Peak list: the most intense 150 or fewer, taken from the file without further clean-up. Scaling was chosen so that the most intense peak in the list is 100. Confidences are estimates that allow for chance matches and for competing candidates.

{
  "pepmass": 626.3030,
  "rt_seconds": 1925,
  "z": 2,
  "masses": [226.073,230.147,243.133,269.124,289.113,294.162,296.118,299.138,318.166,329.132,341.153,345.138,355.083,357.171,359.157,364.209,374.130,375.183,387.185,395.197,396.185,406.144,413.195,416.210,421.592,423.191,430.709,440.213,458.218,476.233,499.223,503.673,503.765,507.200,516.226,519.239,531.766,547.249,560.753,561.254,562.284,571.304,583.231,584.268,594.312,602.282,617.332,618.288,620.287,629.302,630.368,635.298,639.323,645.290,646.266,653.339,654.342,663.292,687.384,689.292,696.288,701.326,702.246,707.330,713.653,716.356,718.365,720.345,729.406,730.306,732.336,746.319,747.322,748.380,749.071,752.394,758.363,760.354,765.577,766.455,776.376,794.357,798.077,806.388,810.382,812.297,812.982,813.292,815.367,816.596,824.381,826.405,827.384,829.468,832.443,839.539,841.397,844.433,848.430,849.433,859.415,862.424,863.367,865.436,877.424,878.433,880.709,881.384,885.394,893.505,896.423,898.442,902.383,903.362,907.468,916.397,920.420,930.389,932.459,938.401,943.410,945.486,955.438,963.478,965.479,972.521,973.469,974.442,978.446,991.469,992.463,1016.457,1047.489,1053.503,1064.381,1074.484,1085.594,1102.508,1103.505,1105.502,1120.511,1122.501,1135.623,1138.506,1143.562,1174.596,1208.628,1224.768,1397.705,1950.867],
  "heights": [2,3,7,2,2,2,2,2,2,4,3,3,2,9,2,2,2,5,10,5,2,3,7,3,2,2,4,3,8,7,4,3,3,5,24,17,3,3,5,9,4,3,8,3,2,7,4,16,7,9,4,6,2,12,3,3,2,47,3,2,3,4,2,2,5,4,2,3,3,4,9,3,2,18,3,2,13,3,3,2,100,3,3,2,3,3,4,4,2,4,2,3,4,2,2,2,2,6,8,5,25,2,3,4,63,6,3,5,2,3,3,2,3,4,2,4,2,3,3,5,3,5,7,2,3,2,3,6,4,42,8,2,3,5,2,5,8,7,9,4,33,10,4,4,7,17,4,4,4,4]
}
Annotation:
230.147: a2
243.133: y2-H2O
345.138: internal TNE
357.171: y3-H2O
375.183: y3
387.185: b3
430.709: b7-NH3++
458.218: y4-H2O
476.233: y4
516.226: b4
519.239: internal EEFL
560.753: b9++
571.304: y5-H2O
635.298: a5
645.290: b5-H2O
646.266: b5-NH3
663.292: b5
718.365: y6-H2O
748.380: a6
758.363: b6-H2O
776.376: b6
849.433: a7
859.415: b7-H2O
865.436: y7
877.424: b7
878.433: b7 isotope
963.478: a8
973.469: b8-H2O
974.442: b8-NH3
991.469: b8
992.463: b8 isotope
1102.508: b9-H2O
1103.505: b9-H2O isotope
1105.502: y9-H2O
1120.511: b9
Best hit: KEEEFLTNEL
Confidence in the match: secure
Other contenders: n/a
Modified residues: none | Bonds covered: 7 of 9 | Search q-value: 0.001 | Neutral mass: 1250.591 Da

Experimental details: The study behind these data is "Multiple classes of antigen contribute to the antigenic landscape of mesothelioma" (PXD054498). The sample analysed here came from Homo sapiens. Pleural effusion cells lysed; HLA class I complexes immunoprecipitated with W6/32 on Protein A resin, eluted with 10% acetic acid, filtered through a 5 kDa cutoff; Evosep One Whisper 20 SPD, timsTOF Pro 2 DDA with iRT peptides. Experimental condition: material: pleural effusion cells; clinical group: epithelioid malignant pleural mesothelioma; extract: HLA class I peptides (W6/32 immunoprecipitation). Protease treatment was omitted before the peptides were measured. The instrument in this experiment was Bruker Daltonics timsTOF series.